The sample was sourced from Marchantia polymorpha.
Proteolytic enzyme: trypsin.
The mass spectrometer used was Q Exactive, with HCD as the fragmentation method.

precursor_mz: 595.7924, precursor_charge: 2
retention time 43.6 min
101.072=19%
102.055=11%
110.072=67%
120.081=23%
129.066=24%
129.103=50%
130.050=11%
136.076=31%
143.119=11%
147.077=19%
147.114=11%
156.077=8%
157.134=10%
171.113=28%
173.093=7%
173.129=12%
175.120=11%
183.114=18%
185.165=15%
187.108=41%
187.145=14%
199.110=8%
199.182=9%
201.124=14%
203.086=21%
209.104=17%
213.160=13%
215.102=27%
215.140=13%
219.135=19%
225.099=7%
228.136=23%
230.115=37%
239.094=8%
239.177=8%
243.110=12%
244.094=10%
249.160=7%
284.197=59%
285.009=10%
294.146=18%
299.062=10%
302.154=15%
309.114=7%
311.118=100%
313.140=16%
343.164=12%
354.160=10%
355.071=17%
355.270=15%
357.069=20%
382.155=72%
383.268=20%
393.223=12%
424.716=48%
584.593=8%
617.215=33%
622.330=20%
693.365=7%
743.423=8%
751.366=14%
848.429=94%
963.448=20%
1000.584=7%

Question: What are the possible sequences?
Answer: GAVDPETQAFR
Confidence: 99%

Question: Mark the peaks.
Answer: {"101.072": "a2", "102.055": "immonium E", "120.081": "immonium F", "129.066": "b2", "175.120": "y1", "228.136": "b3", "343.164": "b4", "393.223": "y3", "424.716": "y7++", "622.330": "y5", "751.366": "y6", "848.429": "y7", "963.448": "y8"}